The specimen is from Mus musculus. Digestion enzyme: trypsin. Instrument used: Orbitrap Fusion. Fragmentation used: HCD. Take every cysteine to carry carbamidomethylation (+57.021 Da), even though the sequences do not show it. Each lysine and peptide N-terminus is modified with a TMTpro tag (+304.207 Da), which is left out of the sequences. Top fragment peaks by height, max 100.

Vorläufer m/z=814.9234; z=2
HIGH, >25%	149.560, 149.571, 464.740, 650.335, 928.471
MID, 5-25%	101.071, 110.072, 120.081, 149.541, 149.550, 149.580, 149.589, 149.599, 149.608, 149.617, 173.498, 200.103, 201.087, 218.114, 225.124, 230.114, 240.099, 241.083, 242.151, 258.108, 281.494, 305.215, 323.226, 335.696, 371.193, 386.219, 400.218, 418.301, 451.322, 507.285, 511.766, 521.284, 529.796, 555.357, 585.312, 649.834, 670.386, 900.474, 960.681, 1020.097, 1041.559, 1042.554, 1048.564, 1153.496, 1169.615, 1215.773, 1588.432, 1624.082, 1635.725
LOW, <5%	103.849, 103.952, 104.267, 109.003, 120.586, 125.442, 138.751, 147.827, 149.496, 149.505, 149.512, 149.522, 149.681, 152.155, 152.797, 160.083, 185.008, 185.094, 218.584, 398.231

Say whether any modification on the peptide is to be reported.
None to report.

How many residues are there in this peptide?
11 amino acid residues.

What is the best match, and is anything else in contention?
* LHDEEIQELQA (near certain)

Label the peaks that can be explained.
101.07 = Q immonium; 110.07 = H immonium; 200.10 = y2-H2O; 201.09 = y2-NH3; 218.11 = y2; 305.22 = whole tag; 371.19 = internal EIQ; 418.30 = b1; 464.74 = b5++; 521.28 = b6++; 555.36 = b2; 585.31 = b7++; 649.83 = b8++; 670.39 = b3; 900.47 = a5; 928.47 = b5; 1041.56 = b6; 1042.55 = b6 isotope; 1169.62 = b7

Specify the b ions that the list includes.
b1, b2, b3, b5, b6, b7 and b8.

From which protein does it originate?
Vimentin (Vim, P20152), residues 237 to 247.

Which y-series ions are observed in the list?
y2.

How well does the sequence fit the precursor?
Since the calculated m/z is 814.9262, the error works out to -3.4 ppm.